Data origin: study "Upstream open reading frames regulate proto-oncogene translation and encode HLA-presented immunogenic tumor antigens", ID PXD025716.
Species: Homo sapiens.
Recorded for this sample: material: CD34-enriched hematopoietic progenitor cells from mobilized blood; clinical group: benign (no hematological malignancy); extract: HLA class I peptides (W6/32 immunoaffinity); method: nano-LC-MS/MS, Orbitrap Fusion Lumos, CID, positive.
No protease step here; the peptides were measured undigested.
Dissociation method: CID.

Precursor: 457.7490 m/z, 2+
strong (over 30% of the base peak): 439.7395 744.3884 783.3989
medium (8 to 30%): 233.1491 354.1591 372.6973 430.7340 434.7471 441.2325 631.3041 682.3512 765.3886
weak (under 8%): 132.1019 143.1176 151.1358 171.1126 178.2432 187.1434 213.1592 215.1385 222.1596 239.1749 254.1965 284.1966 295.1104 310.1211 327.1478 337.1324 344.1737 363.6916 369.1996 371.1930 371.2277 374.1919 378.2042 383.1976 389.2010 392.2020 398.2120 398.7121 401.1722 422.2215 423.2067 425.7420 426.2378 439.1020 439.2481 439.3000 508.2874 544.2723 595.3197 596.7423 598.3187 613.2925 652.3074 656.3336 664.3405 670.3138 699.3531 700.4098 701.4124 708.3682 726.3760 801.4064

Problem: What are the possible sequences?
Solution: GLLSHSSTL
Certainty: 99%

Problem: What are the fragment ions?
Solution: 132.10 [y1]; 143.12 [a2]; 171.11 [b2]; 215.14 [y2-H2O]; 233.15 [y2]; 284.20 [b3]; 363.69 [y7-H2O^2]; 371.23 [b4]; 372.70 [y7^2]; 383.20 [b8-H2O^2]; 389.20 [y4-H2O]; 392.20 [b8^2]; 508.29 [b5]; 544.27 [y5]; 595.32 [b6]; 613.29 [y6-H2O]; 631.30 [y6]; 664.34 [b7-H2O]; 682.35 [b7]; 726.38 [y7-H2O]; 744.39 [y7]; 765.39 [b8-H2O]; 783.40 [b8]

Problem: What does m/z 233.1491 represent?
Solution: Identity of m/z 233.1491: y2 - the last 2 residues (TL), charge 1+.

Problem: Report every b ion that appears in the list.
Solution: b2, b3, b4, b5, b6, b7 and b8.

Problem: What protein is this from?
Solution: Angiomotin (AMOT, Q4VCS5), residues 797 to 805.

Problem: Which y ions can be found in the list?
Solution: y1, y2, y5, y6 and y7.